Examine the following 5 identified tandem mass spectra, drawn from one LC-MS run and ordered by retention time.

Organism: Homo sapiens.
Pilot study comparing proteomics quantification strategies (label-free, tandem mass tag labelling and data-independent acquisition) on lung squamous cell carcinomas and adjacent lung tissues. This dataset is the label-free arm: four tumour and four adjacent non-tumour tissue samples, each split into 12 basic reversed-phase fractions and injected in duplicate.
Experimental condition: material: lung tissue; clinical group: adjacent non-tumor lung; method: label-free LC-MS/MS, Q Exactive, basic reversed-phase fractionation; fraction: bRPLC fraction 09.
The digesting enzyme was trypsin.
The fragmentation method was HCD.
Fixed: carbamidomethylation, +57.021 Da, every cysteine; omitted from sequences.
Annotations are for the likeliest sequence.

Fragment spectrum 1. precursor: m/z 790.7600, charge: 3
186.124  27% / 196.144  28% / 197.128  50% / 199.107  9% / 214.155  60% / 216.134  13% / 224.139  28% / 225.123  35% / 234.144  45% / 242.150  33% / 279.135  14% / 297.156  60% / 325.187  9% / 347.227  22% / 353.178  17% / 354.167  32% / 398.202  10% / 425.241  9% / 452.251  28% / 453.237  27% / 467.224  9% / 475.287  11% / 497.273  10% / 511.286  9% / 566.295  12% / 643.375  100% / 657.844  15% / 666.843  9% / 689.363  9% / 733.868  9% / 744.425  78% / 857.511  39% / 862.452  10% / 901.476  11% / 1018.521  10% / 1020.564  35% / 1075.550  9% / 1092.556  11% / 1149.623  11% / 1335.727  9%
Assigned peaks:
234.144: y2
347.227: y3
475.287: y4
643.375: y6
744.425: y7
857.511: y8
1020.564: y9
1149.623: y10
242.150: b2
1092.556: b10
216.134: y2-H2O
224.139: b2-H2O
225.123: b2-NH3
353.178: b3-H2O
354.167: b3-NH3
452.251: b4-H2O
453.237: b4-NH3
689.363: b6-NH3
1018.521: b9-NH3
1075.550: b10-NH3
666.843: b12-NH3(2+)
214.155: a2
186.124: int(GK)
199.107: int(TP)
297.156: int(PAQ)
398.202: int(TPAQ)
467.224: int(HTLD)
497.273: int(PAQIS)
Best candidate: QLEVVHTLDGKEYITPAQISK picked at isotope +1
P(correct): 90%
Alternative assignments: none
Organism: Homo sapiens
Precursor neutral mass: 2369.258 Da (M+1 peak)

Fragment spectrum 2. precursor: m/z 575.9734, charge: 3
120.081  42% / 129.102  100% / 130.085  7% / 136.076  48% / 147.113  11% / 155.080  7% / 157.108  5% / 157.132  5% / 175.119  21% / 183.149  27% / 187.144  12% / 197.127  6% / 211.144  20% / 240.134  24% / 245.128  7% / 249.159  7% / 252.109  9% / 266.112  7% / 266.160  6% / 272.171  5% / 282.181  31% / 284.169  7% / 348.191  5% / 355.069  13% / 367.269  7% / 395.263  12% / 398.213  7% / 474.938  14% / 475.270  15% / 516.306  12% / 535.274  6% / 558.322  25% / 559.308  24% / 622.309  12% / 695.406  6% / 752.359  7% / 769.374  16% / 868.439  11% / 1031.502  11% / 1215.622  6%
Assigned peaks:
147.113: y1
284.169: y2
398.213: y3
535.274: y4
622.309: y5
769.374: y6
868.439: y7
1031.502: y8
1215.622: y10
695.406: b6
129.102: y1-H2O
130.085: y1-NH3
266.160: y2-H2O
282.181: int(PLA)
348.191: int(ALY)
395.263: int(PLAL)
120.081: F immonium
136.076: Y immonium
Best candidate: [+43.0058]-EKPLALYVFSHNHK
P(correct): 99%
Alternative assignments: none
Error: -0.8 ppm
Organism: Homo sapiens
Precursor neutral mass: 1724.898 Da

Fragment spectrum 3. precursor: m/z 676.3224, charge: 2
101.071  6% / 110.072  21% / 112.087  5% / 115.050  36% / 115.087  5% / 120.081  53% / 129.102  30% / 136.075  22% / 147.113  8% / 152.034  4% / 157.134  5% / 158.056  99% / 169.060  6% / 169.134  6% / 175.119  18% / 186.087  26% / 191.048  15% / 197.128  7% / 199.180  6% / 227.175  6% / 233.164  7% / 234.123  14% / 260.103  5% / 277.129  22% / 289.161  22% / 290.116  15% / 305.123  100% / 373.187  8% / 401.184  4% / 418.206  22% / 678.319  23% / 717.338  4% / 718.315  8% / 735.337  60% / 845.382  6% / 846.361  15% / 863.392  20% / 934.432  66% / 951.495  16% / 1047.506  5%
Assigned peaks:
175.119: y1
289.161: y2
678.319: y5
735.337: y6
863.392: y7
1047.506: y9
158.056: b1
305.123: b2
418.206: b3
934.432: b8
717.338: y6-H2O
718.315: y6-NH3
845.382: y7-H2O
846.361: y7-NH3
401.184: b3-NH3
277.129: a2
186.087: int(QG)
101.071: Q immonium
112.087: R-NH3 immonium
120.081: F immonium
136.075: Y immonium
Best candidate: [+43.0058]-NFIAQGPYENR
P(correct): 99%
Alternative assignments: none
Error: -1.0 ppm
Organism: Homo sapiens
Precursor neutral mass: 1350.630 Da

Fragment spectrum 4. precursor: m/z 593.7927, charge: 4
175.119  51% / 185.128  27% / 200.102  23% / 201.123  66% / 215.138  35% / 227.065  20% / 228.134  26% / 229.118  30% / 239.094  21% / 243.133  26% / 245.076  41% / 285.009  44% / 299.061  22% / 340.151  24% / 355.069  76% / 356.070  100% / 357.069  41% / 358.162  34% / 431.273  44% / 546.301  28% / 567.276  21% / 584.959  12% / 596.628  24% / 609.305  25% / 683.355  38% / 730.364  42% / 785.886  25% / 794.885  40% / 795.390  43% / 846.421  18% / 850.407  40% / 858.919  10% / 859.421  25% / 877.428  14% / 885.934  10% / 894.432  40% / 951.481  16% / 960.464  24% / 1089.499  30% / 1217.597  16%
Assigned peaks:
175.119: y1
431.273: y3
546.301: y4
683.355: y5
846.421: y6
960.464: y7
1089.499: y8
1217.597: y9
609.305: y9(2+)
730.364: y11(2+)
794.885: y12(2+)
858.919: y13(2+)
894.432: y14(2+)
596.628: y14(3+)
228.134: b2
785.886: y12-H2O(2+)
850.407: y13-NH3(2+)
885.934: y14-NH3(2+)
567.276: b5-H2O
185.128: int(LA)
200.102: int(AQ)
201.123: int(DL-CO)
215.138: int(LE-CO)
227.065: int(ED-H2O)
229.118: int(DL)
243.133: int(LE)
245.076: int(ED)
340.151: int(LED-H2O)
358.162: int(LED)
795.390: y12(2+) 13C
Best candidate: [+43.0058]-ALEDLAQELEKENYHDQKR
P(correct): 99%
Alternative assignments: none
Error: +0.5 ppm
Organism: Homo sapiens
Precursor neutral mass: 2371.142 Da

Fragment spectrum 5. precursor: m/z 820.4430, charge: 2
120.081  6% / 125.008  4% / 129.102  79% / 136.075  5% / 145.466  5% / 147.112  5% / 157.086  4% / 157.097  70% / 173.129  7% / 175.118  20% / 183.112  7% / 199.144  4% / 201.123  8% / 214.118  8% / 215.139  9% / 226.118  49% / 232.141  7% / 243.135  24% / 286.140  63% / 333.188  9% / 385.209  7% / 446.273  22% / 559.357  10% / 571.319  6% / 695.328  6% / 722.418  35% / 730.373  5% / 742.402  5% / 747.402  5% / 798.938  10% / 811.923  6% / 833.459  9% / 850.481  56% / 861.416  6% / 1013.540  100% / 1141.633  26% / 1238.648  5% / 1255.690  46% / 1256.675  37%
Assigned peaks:
175.118: y1
232.141: y2
333.188: y3
446.273: y4
559.357: y5
722.418: y6
850.481: y7
1013.540: y8
1141.633: y9
571.319: y9(2+)
1255.690: y10
742.402: y12(2+)
157.097: b1
286.140: b2
385.209: b3
833.459: y7-NH3
1238.648: y10-NH3
129.102: a1
811.923: prec-NH3(2+)
214.118: int(VN)
215.139: int(LT)
136.075: Y immonium
Best candidate: [+43.0058]-LEVNKYQYLLTGR
P(correct): 99%
Alternative assignments: none
Error: -0.9 ppm
Organism: Homo sapiens
Precursor neutral mass: 1638.871 Da